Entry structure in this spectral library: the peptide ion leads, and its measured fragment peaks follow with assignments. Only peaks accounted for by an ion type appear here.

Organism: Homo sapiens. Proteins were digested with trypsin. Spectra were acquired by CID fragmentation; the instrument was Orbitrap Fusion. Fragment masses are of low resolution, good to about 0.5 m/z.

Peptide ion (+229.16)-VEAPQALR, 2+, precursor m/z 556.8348
175.2 185 [y1]; 301.4 220 [a1]; 329.3 293 [b1];
430.4 109 [a2]; 458.4 787 [b2]; 548.0 819 [precursor-H2O 2+];
584.4 347 [y5]; 638.4 99 [y6-NH3]; 655.5 999 [y6];
754.4 446 [b5]; 755.5 130 [b5 M+1]; 784.4 825 [y7];
825.4 754 [b6]
Posterior probability: 99%